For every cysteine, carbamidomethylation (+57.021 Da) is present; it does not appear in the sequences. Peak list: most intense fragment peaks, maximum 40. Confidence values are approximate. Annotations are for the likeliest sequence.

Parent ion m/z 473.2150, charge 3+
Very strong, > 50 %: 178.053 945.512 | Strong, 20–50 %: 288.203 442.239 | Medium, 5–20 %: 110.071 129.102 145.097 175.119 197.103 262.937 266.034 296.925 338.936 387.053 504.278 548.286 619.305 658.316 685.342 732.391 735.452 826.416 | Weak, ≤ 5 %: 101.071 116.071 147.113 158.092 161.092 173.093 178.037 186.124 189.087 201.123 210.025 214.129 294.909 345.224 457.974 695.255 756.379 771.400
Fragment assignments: Imm-Q (101.071), Imm-H (110.071), a2+ (145.097), y1-NH3+ (158.092), b2+ (173.093), y1+ (175.119), y5+ (695.255)
Sequence: TALTQAHCEACR (prob. 0.90)
Modifications: only the fixed ones | Molecular formula: C55H92N20O20S2 | Explained intensity: 11% | Cleavages seen: 3 of 11 | Observed mass: 1416.623 Da

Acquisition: Enzymatic digestion was performed using trypsin. Instrument: Orbitrap Fusion. Note that fragments of known charge are reported as if singly charged.